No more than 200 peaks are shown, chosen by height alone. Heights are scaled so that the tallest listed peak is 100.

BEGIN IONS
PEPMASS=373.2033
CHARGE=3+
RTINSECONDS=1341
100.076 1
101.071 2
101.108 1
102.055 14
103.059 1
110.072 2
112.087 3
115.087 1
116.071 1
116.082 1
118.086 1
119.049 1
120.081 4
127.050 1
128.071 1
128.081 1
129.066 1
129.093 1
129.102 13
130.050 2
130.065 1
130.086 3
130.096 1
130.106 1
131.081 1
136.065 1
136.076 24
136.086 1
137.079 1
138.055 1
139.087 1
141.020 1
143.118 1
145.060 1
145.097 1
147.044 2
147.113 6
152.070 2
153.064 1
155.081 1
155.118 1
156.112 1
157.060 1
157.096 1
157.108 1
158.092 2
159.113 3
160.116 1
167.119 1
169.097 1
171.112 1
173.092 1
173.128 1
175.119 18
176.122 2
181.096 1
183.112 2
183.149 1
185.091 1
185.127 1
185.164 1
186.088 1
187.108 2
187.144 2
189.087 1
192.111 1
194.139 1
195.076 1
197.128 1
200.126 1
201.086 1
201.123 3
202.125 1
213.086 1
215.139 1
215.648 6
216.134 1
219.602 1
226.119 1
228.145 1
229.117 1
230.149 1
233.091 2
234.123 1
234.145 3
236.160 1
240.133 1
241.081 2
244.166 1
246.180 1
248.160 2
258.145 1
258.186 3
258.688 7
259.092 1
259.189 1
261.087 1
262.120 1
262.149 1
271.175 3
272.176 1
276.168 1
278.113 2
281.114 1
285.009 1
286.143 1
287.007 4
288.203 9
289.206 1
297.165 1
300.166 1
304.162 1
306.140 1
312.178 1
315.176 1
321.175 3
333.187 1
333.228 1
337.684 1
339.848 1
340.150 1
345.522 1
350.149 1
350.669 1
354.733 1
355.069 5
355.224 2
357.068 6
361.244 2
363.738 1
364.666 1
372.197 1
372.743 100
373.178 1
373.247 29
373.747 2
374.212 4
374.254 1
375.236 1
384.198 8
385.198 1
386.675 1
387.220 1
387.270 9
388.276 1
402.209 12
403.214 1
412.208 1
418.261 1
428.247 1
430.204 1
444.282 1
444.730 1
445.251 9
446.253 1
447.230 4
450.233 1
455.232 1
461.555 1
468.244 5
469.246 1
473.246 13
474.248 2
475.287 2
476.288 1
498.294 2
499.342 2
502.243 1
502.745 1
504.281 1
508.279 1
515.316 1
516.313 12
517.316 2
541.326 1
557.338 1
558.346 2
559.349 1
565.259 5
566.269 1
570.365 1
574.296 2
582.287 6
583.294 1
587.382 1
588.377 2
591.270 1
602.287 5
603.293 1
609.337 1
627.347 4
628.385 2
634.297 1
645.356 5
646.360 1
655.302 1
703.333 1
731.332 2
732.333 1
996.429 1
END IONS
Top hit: RASSAEEVLR
Est. probability: 0.99
Runners-up: none
Modified residues: none
Molecular formula: C45H80N16O17
Calculated mass: 1116.5887 Da
Mass error: -0.6 ppm
Explained intensity: 29%
Cleavages seen: 8 of 9
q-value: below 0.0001
Taxon: Marchantia polymorpha
Measured neutral mass: 1116.588 Da
Residues the ladder does not order: R1-A2
Peak labels: immonium E at 102.055, immonium E isotope at 103.059, immonium R-NH3 at 112.087, y1-H2O at 157.108, b3++ at 158.092, y1 at 175.119, y1 isotope at 176.122, y3++ at 194.139, b2 at 228.145, y2-NH3 at 271.175, y2-NH3 isotope at 272.176, y2 at 288.203, y2 isotope at 289.206, b3-H2O at 297.165, b3 at 315.176, a4 at 374.212, b4-H2O at 384.198, b4-H2O isotope at 385.198, y3 at 387.270, y3 isotope at 388.276, b4 at 402.209, b4 isotope at 403.214, a5 at 445.251, a5 isotope at 446.253, b5-H2O at 455.232, b5 at 473.246, b5 isotope at 474.248, y4 at 516.313, y4 isotope at 517.316, a6 at 574.296, b6 at 602.287, b6 isotope at 603.293, y5-H2O at 627.347, y5 at 645.356, y5 isotope at 646.360, a7 at 703.333, b7 at 731.332, b7 isotope at 732.333

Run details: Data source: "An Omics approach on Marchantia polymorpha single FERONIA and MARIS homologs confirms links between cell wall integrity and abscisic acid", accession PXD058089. Taxonomy: Marchantia polymorpha. The sample: run type: fraction series; material: thallus with rhizoids; pooled conditions: Tak-1, Tak-2, Mpfer-1, Mpmri-1; extract: strong cation exchange fractionation; fraction: SCX fraction 8. Protease for the digest: trypsin. Instrument used: Q Exactive Plus. Fragmentation used: HCD.